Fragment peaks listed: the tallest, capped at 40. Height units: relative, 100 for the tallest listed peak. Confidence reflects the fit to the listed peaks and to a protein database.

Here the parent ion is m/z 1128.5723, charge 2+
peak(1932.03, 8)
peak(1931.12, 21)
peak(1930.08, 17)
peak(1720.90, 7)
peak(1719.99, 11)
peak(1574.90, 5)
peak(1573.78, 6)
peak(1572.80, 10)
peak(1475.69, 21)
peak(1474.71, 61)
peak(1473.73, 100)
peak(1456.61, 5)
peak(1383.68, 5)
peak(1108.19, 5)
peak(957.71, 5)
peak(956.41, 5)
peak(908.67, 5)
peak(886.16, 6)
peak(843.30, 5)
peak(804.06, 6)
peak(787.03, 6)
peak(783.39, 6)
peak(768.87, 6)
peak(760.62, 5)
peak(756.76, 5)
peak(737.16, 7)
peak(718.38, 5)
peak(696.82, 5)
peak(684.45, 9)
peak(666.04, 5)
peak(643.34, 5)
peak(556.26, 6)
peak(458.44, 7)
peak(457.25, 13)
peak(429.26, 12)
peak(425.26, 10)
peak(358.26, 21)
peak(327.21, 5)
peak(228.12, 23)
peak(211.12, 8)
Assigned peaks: 425.26 = y3, 843.30 = y7, 956.41 = y8, 1473.73 = y13, 1572.80 = y14, 787.03 = y14++, 1719.99 = y15, 1930.08 = y17, 228.12 = b2, 327.21 = b3, 684.45 = b6, 783.39 = b7, 1456.61 = y13-NH3, 211.12 = b2-NH3, 1474.71 = y13 13C, 1573.78 = y14 13C, 1720.90 = y15 13C, 1931.12 = y17 13C
Candidates, best first:
1. VQVPIFVPGSFELTAMDYSR - good
Modifications: none; Molecular formula: C104H158N24O30S; Calculated mass: 2255.1296 Da; Mass error: +0.2 ppm; Matched intensity: 65%; Bonds covered: 8 of 19; Measured neutral mass: 2255.130 Da

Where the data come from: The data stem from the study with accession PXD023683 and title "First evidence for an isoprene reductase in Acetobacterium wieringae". Sample conditions: organism: enrichment culture (Acetobacterium wieringae and Comamonas sp.); material: cells; medium: H2/bicarbonate minimal medium; treatment: no isoprene; time: 10 days. Peptides were generated by digestion with trypsin. Instrument = Orbitrap Fusion Lumos; fragmentation = HCD. Expect fragment mass errors of up to 0.5 m/z.